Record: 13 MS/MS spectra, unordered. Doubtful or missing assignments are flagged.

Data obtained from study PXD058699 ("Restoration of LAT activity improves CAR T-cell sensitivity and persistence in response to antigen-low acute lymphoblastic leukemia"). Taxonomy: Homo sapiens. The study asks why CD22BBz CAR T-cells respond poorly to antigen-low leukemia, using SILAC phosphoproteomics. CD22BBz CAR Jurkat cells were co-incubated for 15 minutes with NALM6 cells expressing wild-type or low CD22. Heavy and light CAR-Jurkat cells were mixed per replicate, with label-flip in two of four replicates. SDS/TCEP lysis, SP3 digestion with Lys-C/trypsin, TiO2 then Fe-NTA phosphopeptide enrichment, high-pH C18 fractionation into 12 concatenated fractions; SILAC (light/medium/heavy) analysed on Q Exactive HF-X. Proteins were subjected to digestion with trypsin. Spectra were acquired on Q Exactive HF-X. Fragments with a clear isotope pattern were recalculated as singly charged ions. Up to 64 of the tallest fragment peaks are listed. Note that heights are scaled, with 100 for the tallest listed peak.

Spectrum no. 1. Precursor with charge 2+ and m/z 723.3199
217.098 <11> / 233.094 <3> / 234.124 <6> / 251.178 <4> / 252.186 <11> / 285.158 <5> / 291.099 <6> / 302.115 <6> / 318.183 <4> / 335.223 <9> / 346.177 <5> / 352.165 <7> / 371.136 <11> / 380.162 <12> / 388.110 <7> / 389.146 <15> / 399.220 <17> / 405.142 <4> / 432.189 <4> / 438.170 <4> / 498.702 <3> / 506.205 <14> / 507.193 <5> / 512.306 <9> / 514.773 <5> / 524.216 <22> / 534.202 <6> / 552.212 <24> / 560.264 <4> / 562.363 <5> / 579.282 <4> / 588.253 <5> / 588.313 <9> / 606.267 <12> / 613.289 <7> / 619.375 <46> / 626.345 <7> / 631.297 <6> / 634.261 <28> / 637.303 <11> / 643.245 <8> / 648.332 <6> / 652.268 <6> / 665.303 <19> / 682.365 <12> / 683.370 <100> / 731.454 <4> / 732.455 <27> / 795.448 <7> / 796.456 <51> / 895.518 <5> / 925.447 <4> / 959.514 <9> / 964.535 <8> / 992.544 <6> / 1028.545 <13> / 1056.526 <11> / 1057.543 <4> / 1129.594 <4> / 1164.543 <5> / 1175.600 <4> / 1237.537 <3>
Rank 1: GDFS[Phospho]YIGNLM[Oxidation]TK[Label:2H(4)] - 99%
Explained intensity: 58%
What each peak is:
252.186	y_2
285.158	IGN internal
302.115	b_3-H2O
335.223	y_3-CH4SO
389.146	b_4-H3PO4
399.220	y_3
432.189	GNLM[Oxidation] internal
512.306	y_4
514.773	y_9-H3PO4²⁺
552.212	b_5-H3PO4
588.313	y_10-H3PO4²⁺
619.375	y_6-CH4SO
626.345	y_5
637.303	y_10²⁺
665.303	b_6-H3PO4
683.370	y_6
732.455	y_7-CH4SO
796.456	y_7
895.518	y_8-CH4SO
959.514	y_8
1028.545	y_9-H3PO4
1175.600	y_10-H3PO4

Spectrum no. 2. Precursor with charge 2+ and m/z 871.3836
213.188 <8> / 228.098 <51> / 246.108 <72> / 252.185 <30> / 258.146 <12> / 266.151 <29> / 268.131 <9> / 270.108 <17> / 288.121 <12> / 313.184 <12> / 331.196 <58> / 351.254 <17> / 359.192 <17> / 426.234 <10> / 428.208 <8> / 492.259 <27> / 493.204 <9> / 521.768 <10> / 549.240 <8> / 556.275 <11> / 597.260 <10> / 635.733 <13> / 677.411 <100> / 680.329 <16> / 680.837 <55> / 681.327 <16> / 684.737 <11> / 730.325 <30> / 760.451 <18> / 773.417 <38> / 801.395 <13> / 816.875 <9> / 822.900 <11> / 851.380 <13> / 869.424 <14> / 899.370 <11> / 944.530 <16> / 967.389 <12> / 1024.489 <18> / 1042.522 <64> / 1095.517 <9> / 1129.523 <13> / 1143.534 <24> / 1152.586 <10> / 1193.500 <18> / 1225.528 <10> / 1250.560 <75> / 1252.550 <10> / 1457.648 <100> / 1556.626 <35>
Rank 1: TSGLSSS[Phospho]PST[Phospho]PTQVTK[Label:2H(4)] - 45% or TSGLS[Phospho]SSPST[Phospho]PTQVTK[Label:2H(4)] - 35% or TSGLSS[Phospho]SPST[Phospho]PTQVTK[Label:2H(4)] - 15%
The doubt is over which residue is modified.
What each peak is for the leading candidate:
228.098	b_3-H2O
246.108	b_3
252.185	y_2
258.146	SGL internal
331.196	a_4
351.254	y_3
359.192	b_4
426.234	PTQV internal
556.275	y_10-H3PO4²⁺
677.411	y_6
760.451	y_7-H3PO4
944.530	y_9-H3PO4

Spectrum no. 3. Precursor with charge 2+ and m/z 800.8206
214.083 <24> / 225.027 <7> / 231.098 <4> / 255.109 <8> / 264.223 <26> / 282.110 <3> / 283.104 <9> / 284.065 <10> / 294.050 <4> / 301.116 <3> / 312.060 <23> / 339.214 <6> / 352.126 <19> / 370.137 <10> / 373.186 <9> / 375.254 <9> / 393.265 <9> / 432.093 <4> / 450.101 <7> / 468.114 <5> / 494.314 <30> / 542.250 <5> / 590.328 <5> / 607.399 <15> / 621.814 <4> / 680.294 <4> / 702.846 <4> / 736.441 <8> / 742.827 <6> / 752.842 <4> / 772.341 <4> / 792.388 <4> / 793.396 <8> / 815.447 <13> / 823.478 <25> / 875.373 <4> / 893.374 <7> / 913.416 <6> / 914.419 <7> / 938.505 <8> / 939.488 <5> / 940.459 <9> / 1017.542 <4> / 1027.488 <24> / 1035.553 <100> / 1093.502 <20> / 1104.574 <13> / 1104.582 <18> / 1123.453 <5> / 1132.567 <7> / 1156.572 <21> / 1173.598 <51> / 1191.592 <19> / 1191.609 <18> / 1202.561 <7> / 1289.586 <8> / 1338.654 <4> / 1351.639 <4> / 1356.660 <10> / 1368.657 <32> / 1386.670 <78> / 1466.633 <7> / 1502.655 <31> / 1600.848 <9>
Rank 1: S[Phospho]GSSS[Phospho]PDSEITELK[Label:2H(4)] - 95%
Explained intensity: 42%
What each peak is:
214.083	b_3-H3PO4
225.027	b_2
231.098	TE internal
264.223	y_2
284.065	a_3
294.050	b_3-H2O
301.116	b_4-H3PO4
312.060	b_3
375.254	y_3-H2O
393.265	y_3
468.114	b_5-H3PO4
494.314	y_4
542.250	PDSEI internal
607.399	y_5
680.294	y_12-NH3²⁺
736.441	y_6
823.478	y_7
938.505	y_8
1017.542	y_9-H2O
1035.553	y_9
1104.574	y_10-H3PO4
1191.609	y_11-H3PO4
1202.561	y_10
1289.586	y_11

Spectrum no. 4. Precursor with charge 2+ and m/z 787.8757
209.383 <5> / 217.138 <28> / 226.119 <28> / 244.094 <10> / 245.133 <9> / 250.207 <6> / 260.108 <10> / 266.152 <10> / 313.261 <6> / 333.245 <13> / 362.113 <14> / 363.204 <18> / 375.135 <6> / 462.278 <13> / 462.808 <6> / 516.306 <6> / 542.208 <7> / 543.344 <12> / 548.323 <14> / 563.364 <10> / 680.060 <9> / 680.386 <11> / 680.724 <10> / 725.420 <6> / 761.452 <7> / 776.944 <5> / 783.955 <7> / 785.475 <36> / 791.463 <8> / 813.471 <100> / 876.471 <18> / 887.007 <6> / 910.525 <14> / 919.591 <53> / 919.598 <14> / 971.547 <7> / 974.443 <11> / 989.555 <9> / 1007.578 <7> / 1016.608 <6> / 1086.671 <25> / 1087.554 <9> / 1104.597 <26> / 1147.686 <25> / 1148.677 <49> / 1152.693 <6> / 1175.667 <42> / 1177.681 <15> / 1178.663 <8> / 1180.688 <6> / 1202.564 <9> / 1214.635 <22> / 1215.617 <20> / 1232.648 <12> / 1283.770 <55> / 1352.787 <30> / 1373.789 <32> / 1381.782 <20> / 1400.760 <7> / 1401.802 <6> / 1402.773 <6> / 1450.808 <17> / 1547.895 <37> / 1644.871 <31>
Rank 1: LMQDLDNNSIT[Phospho]VK[Label:2H(4)] - 80% or LMQDLDNNS[Phospho]ITVK[Label:2H(4)] - 10%
The doubt is over which residue is modified.
What each peak is for the leading candidate:
217.138	a_2
245.133	b_2
250.207	y_2
333.245	y_3-H3PO4
761.452	y_7-H3PO4
876.471	y_8-H3PO4
974.443	y_8
989.555	y_9-H3PO4
1104.597	y_10-H3PO4
1202.564	y_10
1232.648	y_11-H3PO4

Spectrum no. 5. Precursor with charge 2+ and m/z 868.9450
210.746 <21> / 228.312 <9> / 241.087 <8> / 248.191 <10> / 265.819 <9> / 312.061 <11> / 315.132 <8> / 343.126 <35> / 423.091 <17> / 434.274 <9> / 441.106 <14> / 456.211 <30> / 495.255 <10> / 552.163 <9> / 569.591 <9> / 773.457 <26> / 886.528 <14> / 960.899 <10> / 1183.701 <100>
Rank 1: S[Phospho]GSELPSILPEIWPK[Label:2H(4)] - 70% or SGS[Phospho]ELPSILPEIWPK[Label:2H(4)] - 30%
The doubt is over which residue is modified.
What each peak is for the leading candidate:
248.191	y_2
312.061	b_3
343.126	b_4-H3PO4
423.091	b_4-H2O
434.274	y_3
441.106	b_4
456.211	b_5-H3PO4
773.457	y_6
886.528	y_7
1183.701	y_10

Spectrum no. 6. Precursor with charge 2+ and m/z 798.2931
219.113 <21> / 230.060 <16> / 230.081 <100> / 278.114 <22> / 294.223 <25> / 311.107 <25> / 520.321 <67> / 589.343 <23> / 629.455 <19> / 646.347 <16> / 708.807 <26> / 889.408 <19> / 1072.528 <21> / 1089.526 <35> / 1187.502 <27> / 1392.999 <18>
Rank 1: YM[Oxidation]NS[Phospho]DTTS[Phospho]PELR[Label:13C(6)] - 80% or another sequence or form - 20%
What each peak is:
294.223	y_2
311.107	b_2
520.321	y_4
589.343	y_5-H3PO4
889.408	y_7
1187.502	y_10-H3PO4

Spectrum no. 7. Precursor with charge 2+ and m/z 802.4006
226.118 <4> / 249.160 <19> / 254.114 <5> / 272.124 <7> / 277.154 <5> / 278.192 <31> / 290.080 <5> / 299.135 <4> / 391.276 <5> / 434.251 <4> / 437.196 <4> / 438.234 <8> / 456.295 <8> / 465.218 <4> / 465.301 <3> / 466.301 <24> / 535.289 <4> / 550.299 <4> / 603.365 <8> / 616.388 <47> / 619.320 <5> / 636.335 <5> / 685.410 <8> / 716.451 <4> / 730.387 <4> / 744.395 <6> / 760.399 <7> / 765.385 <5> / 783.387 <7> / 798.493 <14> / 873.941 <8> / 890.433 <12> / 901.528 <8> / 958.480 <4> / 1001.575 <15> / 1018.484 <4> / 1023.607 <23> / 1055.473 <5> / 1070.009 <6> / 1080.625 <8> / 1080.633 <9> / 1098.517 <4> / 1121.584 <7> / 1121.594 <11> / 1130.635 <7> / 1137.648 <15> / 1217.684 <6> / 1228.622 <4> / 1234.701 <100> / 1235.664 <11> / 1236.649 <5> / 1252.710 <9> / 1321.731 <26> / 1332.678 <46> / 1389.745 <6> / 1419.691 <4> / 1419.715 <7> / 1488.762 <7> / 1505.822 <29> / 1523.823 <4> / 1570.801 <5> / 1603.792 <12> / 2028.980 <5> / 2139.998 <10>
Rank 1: SPSPGGPQLS[Phospho]PQLPR[Label:13C(6)] - 99%
Explained intensity: 55%
What each peak is:
226.118	PQ internal
254.114	b_3-H2O
272.124	b_3
278.192	y_2
299.135	SPGG internal
391.276	y_3
550.299	PGGPQL internal
616.388	y_5
685.410	y_6-H3PO4
783.387	y_6
798.493	y_7-H3PO4
890.433	b_10-H3PO4
1023.607	y_9-H3PO4
1080.625	y_10-H3PO4
1121.584	y_9
1137.648	y_11-H3PO4
1234.701	y_12-H3PO4
1321.731	y_13-H3PO4
1332.678	y_12
1419.715	y_13
1603.792	prec

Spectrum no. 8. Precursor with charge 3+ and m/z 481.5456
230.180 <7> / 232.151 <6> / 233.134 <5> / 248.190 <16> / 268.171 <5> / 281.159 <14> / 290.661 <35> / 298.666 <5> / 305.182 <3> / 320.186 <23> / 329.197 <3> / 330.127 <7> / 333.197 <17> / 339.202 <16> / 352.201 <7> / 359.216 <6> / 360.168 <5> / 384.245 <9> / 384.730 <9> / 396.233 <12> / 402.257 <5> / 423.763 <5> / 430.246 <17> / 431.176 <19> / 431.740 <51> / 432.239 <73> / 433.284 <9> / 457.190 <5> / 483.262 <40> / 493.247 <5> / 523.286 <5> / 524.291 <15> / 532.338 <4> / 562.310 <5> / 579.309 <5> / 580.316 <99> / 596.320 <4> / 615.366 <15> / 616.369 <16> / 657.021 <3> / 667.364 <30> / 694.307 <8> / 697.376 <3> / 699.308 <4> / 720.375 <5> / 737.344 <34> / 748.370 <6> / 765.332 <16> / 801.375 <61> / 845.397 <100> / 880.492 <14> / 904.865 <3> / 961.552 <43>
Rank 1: S[Phospho]R[Label:13C(6)]TPPS[Phospho]APSQSR[Label:13C(6)] - 60% or SR[Label:13C(6)]T[Phospho]PPS[Phospho]APSQSR[Label:13C(6)] - 35%
The doubt is over which residue is modified.
What each peak is for the leading candidate:
232.151	b_2-H3PO4
233.134	y_4-H2O²⁺
268.171	y_2
290.661	y_5²⁺
330.127	b_2
333.197	b_3-H3PO4
396.233	y_3
430.246	b_4-H3PO4
431.176	b_3
483.262	y_4
562.310	y_5-H2O
580.316	y_5
694.307	b_6-H3PO4
720.375	y_7-H3PO4
765.332	b_7-H3PO4

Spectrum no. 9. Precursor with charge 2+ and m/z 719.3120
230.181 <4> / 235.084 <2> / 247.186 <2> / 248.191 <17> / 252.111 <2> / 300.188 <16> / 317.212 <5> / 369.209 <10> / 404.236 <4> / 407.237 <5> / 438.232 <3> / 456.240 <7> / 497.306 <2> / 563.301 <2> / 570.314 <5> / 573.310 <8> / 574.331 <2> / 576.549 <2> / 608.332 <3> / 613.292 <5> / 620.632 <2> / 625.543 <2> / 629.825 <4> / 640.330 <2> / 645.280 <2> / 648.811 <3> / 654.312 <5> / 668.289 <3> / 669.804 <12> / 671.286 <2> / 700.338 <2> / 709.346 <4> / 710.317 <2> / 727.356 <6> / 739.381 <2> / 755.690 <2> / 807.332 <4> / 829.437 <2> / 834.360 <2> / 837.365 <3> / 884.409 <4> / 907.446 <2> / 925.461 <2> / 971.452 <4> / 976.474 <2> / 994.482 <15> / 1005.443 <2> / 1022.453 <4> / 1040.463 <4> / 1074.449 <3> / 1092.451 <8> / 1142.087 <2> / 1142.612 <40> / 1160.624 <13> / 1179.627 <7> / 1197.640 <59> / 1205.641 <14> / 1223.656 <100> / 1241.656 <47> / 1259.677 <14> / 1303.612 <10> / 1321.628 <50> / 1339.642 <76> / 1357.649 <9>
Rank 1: R[Label:13C(6)]HS[Phospho]SPSSPTS[Phospho]PK[Label:2H(4)] - 75% or R[Label:13C(6)]HSS[Phospho]PSSPTS[Phospho]PK[Label:2H(4)] - 15%
The doubt is over which residue is modified.
What each peak is for the leading candidate:
230.181	y_2-H2O
248.191	y_2
300.188	b_2
317.212	y_3-H3PO4
369.209	b_3-H3PO4
456.240	b_4-H3PO4
613.292	y_5
640.330	b_6-H3PO4
710.317	prec-H2O²⁺
727.356	b_7-H3PO4
807.332	b_7-H2O
884.409	y_8
925.461	b_9-H3PO4
971.452	y_9
1005.443	b_9-H2O
1040.463	y_10-H3PO4
1092.451	b_10-H3PO4

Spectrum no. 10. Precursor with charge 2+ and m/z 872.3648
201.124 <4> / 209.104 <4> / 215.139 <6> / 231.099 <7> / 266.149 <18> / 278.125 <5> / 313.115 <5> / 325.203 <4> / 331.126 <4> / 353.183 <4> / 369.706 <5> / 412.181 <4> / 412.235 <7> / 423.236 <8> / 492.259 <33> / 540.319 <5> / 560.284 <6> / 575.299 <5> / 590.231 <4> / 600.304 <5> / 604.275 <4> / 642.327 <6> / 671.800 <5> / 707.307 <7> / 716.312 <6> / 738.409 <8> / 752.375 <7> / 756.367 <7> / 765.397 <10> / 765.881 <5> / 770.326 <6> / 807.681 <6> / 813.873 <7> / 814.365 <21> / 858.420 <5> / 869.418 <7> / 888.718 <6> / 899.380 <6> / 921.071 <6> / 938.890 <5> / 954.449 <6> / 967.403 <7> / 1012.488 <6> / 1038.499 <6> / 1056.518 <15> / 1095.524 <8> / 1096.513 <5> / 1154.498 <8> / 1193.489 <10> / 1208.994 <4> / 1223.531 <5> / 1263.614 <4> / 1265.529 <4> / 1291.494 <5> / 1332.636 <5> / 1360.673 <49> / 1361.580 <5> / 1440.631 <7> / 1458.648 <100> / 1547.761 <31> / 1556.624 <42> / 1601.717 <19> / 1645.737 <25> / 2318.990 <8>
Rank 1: TIAHS[Phospho]PTS[Phospho]FTESSSK[Label:2H(4)] - 75% or TIAHS[Phospho]PT[Phospho]SFTESSSK[Label:2H(4)] - 20%
The doubt is over which residue is modified.
What each peak is for the leading candidate:
215.139	b_2
325.203	y_3
412.235	y_4
423.236	b_4
492.259	b_5-H3PO4
590.231	b_5
642.327	y_6
716.312	y_13-H3PO4²⁺
770.326	b_7-H2O
858.420	y_8-H3PO4
1056.518	y_10-H3PO4
1154.498	y_10

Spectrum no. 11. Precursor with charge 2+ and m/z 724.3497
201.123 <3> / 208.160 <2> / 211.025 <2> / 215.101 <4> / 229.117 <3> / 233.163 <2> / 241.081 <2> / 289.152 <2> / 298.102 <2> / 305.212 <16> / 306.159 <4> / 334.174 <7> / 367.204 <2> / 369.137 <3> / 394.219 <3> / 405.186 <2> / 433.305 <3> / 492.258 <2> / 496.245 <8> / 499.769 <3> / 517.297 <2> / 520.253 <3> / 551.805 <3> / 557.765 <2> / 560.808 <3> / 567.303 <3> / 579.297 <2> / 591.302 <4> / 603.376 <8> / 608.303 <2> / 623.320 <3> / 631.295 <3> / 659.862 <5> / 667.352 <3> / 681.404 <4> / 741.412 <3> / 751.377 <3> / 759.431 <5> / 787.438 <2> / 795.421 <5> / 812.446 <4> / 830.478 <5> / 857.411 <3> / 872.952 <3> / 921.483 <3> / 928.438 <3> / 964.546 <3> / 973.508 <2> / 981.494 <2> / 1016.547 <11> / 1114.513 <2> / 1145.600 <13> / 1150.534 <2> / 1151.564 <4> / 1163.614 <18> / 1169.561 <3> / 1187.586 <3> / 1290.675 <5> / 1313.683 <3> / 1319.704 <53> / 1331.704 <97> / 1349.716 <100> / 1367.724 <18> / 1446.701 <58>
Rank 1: SVFWASS[Phospho]PYR[Label:13C(6)]R[Label:13C(6)] - 70% or SVFWAS[Phospho]SPYR[Label:13C(6)]R[Label:13C(6)] - 15% or another sequence or form - 15%
The doubt is over which residue is modified.
What each peak is for the leading candidate:
334.174	b_3
492.258	a_4
520.253	b_4
557.765	y_8²⁺
591.302	b_5
603.376	y_4
631.295	y_9²⁺
759.431	y_6-H3PO4
830.478	y_7-H3PO4
857.411	y_6
928.438	y_7
1016.547	y_8-H3PO4
1114.513	y_8
1163.614	y_9-H3PO4
1169.561	b_10-H3PO4

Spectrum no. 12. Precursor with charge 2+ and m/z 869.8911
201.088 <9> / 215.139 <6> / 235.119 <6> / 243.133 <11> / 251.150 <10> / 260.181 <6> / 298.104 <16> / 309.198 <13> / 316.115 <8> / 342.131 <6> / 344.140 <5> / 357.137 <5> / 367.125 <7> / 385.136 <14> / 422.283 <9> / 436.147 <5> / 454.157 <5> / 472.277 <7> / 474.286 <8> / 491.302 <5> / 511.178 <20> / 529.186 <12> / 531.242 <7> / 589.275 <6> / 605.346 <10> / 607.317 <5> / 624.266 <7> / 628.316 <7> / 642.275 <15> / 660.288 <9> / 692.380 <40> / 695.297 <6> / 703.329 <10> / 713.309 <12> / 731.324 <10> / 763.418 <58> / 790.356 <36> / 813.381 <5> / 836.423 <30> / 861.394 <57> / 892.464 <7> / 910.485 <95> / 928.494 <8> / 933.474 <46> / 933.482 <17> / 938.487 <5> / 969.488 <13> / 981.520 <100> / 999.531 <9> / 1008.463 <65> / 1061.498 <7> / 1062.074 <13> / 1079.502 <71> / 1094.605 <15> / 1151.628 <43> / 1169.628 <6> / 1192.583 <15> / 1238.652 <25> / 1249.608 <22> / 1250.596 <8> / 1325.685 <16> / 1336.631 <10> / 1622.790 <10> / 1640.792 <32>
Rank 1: EADSSGLAFASNS[Phospho]LQR[Label:13C(6)] - 99%
Explained intensity: 70%
What each peak is:
201.088	b_2
298.104	b_3-H2O
309.198	y_2
316.115	b_3
385.136	b_4-H2O
422.283	y_3
491.302	y_4-H3PO4
529.186	b_6-H2O
605.346	y_5-H3PO4
642.275	b_7-H2O
660.288	b_7
692.380	y_6-H3PO4
703.329	y_5
713.309	b_8-H2O
731.324	b_8
763.418	y_7-H3PO4
790.356	y_6
861.394	y_7
910.485	y_8-H3PO4
981.520	y_9-H3PO4
1008.463	y_8
1061.498	y_9-H2O
1079.502	y_9
1094.605	y_10-H3PO4
1151.628	y_11-H3PO4
1192.583	y_10
1238.652	y_12-H3PO4
1249.608	y_11
1325.685	y_13-H3PO4
1336.631	y_12

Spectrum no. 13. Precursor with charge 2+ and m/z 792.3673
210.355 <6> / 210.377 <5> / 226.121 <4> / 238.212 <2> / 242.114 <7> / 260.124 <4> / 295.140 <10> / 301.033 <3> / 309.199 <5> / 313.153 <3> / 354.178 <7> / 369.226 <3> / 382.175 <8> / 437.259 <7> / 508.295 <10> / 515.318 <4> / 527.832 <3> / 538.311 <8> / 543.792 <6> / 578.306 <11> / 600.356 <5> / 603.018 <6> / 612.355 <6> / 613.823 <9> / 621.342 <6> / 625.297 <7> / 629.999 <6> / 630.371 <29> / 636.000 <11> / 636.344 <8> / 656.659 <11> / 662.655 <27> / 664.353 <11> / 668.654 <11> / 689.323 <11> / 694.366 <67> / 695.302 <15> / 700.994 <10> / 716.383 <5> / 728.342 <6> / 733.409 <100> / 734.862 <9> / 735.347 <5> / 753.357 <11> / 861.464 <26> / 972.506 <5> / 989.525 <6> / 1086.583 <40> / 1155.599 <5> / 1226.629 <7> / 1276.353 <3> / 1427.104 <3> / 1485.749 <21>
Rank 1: SATAS[Phospho]PQQPQAQQR[Label:13C(6)] - 99%
Explained intensity: 47%
What each peak is:
226.121	PQ internal
242.114	b_3-H2O
260.124	b_3
309.199	y_2
313.153	b_4-H2O
354.178	PQQ internal
437.259	y_3
508.295	y_4
543.792	y_9²⁺
578.306	y_10-H3PO4²⁺
613.823	y_11-H3PO4²⁺
625.297	b_7-H3PO4
664.353	y_12-H3PO4²⁺
716.383	y_6-NH3
733.409	y_6
753.357	b_8-H3PO4
861.464	y_7
972.506	y_8-NH3
989.525	y_8
1086.583	y_9
1155.599	y_10-H3PO4
1226.629	y_11-H3PO4